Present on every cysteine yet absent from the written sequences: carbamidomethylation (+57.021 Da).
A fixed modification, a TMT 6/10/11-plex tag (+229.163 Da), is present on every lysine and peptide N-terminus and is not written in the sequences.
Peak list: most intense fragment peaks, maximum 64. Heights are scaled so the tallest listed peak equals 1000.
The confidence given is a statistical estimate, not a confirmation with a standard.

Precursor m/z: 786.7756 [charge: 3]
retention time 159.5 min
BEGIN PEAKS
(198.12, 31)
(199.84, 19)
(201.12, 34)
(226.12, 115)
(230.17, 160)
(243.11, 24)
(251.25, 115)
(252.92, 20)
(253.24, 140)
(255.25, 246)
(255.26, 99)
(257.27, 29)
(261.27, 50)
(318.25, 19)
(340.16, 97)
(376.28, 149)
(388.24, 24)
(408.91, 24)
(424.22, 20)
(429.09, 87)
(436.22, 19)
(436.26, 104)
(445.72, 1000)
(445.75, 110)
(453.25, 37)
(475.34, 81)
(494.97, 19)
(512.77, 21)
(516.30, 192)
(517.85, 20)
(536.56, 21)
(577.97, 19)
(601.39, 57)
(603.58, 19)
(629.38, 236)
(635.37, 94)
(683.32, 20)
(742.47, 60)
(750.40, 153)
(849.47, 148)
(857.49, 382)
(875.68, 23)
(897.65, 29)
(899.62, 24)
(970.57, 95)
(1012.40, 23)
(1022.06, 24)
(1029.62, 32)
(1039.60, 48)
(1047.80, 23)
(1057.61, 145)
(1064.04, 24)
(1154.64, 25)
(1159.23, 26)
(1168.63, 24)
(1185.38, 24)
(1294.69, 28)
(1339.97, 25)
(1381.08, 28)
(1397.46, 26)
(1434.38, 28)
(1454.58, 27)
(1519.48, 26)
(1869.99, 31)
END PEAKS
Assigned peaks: y1 +K at 376.28, y2 +V at 475.34, y3 +C at 635.37, y4 +D at 750.40, y5 +V at 849.47, b2 +TG at 388.24, b3 +Q at 516.30, b4 +L at 629.38, b5 +I at 742.47, b6 +D at 857.49, b7 +L at 970.57, b8 +S at 1057.61, b8-H2O at 1039.60, a4 at 601.39, a8 at 1029.62, int PQN at 340.16, int PQNL at 453.25, cleaved tag at 230.17
Best hit: TGQLIDLSPQNLVDCVK, probability 99%
Molecular formula: C97[13C]8H178N24[15N]2O32S | Monoisotopic mass: 2357.3030 Da | Mass error: +0.8 ppm | Matched intensity: 43% | Organism: Cyprinodon variegatus | Order not fixed by the main ion series: T1-G2, P9-L12

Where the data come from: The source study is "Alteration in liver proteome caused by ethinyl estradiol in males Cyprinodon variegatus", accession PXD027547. Biological source: Cyprinodon variegatus. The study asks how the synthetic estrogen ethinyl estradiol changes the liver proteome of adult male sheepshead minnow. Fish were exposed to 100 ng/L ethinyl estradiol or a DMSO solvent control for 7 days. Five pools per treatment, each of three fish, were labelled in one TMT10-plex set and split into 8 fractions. The sample: run type: fraction series; material: liver; sex: male; TMT mix: 5 ethinyl estradiol 100 ng/L pools and 5 solvent control (DMSO) pools; time: 7 days exposure. The digesting enzyme was trypsin. Instrument | LTQ Orbitrap Elite.